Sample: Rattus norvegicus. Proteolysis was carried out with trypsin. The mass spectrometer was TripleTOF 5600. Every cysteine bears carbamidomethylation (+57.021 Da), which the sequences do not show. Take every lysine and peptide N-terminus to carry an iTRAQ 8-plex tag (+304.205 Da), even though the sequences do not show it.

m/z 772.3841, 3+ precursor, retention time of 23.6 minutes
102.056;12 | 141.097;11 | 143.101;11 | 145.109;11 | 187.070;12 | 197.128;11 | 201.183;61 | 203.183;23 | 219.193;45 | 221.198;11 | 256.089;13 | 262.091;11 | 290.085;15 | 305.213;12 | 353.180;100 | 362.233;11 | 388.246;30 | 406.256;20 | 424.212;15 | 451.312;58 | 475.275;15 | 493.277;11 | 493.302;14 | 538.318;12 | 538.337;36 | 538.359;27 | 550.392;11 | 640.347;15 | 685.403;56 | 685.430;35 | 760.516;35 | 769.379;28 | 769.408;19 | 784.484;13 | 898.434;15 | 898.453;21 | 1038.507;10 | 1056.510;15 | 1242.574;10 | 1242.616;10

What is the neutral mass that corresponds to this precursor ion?
2314.130 Da, calculated as (m/z − 1.00728) × 3.

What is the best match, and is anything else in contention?
1) TSFEEGTGECEVFSK - 99%

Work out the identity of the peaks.
102.056 = immonium E; 305.213 = cleaved tag; 406.256 = b1+; 451.312 = y1+; 475.275 = b2-H2O+; 493.302 = b2+; 538.359 = y2+; 685.430 = y3+; 769.408 = b4+; 784.484 = y4+; 898.453 = b5+; 1038.507 = b7-H2O+; 1056.510 = b7+; 1242.574 = b9+; 1242.616 = y8-NH3+

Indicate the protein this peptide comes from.
Heat shock 70 kDa protein 4L (Hspa4l, F7F2F3), residues 587 to 601.